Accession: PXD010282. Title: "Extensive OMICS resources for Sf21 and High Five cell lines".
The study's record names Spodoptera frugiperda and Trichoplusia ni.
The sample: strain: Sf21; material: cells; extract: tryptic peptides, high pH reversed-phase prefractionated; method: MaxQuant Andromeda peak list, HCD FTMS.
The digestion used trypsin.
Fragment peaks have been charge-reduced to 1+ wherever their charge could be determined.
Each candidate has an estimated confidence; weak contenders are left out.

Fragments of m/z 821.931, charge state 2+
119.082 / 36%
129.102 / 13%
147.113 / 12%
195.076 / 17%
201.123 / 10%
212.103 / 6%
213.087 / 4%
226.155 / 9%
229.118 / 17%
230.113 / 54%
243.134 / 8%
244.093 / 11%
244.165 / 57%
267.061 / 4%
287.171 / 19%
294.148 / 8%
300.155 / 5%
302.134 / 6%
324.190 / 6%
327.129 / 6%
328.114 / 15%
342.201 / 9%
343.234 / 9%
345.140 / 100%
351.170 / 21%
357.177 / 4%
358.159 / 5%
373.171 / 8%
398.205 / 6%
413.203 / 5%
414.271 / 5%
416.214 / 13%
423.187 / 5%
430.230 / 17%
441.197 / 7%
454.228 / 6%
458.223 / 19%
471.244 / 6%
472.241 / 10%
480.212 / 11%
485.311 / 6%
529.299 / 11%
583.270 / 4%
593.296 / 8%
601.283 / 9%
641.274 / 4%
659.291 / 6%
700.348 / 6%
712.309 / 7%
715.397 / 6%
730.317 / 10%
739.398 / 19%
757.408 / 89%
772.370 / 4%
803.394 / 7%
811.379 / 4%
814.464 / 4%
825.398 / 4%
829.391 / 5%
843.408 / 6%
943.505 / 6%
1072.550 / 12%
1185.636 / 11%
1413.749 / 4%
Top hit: TQDIIEEVTEAAVPK (confidence 0.99)
Molecular formula: C71H119N17O27 | Calculated monoisotopic mass: 1641.8461 Da | Explained intensity: 57% | Bonds covered: 12 of 14 | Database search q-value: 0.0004 | Measured neutral mass: 1641.847 Da | Order not fixed by the main ion series: T1-Q2, T9-E10
Explained peaks: 129.102 y1-H2O, 147.113 y1, 201.123 internal VT, 212.103 b2-H2O, 213.087 b2-NH3, 226.155 y2-H2O, 229.118 internal DI, 230.113 b2, 243.134 internal IE, 244.093 internal QD, 244.165 y2, 302.134 internal TEA, 327.129 b3-H2O, 328.114 b3-NH3, 342.201 internal DII, 343.234 y3, 345.140 b3, 357.177 internal QDI, 358.159 internal EEV, 373.171 internal TEAA, 414.271 y4, 430.230 a4, 441.197 b4-NH3, 458.223 b4, 471.244 internal DIIE, 485.311 y5, 700.348 b6, 715.397 y7, 811.379 b7-H2O, 814.464 y8, 829.391 b7, 943.505 y9, 1072.550 y10, 1185.636 y11, 1413.749 y13